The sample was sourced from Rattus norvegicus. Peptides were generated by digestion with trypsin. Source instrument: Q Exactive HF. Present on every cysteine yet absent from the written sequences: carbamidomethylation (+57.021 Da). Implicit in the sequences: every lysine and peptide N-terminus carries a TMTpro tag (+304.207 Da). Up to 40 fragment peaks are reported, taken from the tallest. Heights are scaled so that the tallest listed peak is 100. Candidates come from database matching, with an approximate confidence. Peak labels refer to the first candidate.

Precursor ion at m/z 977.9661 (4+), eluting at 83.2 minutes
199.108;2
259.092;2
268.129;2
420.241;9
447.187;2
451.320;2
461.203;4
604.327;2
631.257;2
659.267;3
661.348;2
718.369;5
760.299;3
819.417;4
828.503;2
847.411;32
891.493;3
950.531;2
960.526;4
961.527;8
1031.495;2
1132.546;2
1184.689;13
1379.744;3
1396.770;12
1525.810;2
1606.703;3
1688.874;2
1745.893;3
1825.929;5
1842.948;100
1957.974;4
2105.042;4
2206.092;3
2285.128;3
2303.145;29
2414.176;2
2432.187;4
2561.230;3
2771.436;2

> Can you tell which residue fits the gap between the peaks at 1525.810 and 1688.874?
The separation is 163.064, consistent with tyrosine (Y) at residue mass 163.063.

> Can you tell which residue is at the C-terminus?
It is arginine (R).

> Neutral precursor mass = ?
3907.835 Da = 4 × (m/z − 1.00728).

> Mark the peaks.
199.108 [internal PT], 259.092 [internal EE], 420.241 [b1], 447.187 [internal PGYE], 461.203 [internal PTFD], 604.327 [b3], 631.257 [internal PSTSEE], 659.267 [internal PGYEPD], 661.348 [b4], 718.369 [b5], 819.417 [a6], 828.503 [y7], 847.411 [b6], 1031.495 [b8], 1132.546 [b9], 1184.689 [y10], 1379.744 [y12-17], 1396.770 [y12], 1525.810 [y13], 1606.703 [b13], 1688.874 [y14], 1745.893 [y15], 1825.929 [y16-17], 1842.948 [y16], 1957.974 [y17], 2105.042 [y18], 2206.092 [y19], 2285.128 [y20-18], 2303.145 [y20], 2414.176 [y21-18], 2432.187 [y21], 2561.230 [y22]

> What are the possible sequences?
DPSGGEPSTSEEEPTFDPGYEPDWAVISTVRPR [very high, 99%]

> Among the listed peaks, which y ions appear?
y7, y10, y12, y13, y14, y15, y16, y17, y18, y19, y20, y21 and y22.

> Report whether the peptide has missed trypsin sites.
Zero.

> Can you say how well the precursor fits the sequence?
A theoretical m/z of 977.9660 puts the error at +0.1 ppm.